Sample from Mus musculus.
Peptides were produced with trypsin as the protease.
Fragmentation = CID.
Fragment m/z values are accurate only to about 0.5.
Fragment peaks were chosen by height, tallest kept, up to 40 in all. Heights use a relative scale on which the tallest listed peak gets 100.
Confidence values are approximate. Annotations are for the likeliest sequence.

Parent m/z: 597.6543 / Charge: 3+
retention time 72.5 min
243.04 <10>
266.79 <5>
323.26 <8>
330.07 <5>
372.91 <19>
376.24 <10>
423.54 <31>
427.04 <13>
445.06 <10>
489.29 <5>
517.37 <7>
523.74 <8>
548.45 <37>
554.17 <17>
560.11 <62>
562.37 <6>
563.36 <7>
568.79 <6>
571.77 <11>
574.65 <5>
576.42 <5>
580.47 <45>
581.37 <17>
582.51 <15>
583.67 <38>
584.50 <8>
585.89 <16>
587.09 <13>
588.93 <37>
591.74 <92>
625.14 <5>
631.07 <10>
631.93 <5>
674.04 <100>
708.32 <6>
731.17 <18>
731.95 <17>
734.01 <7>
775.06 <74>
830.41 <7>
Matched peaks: 674.04 y9^2 | 591.74 precursor-H2O^3 | 775.06 y11^2 | 560.11 y12^3 | 372.91 y4^2 | 731.17 y10^2 | 427.04 b4-H2O | 571.77 y8-H2O^2 | 445.06 b4 | 631.07 b5 | 376.24 y1 | 243.04 b2 | 323.26 y3^2 | 523.74 y7^2 | 830.41 y12-H2O^2 | 708.32 b12^2 | 631.93 b5 M+1 | 266.79 y2^2 | 330.07 b3
Peptide candidates:
1. (+42.01)-AESDWDTVTVLRK(+229.16) | almost certain, 99%
Calculated mass: 1789.9413 Da
Cleavages seen: 10 of 12
Precursor neutral mass: 1789.941 Da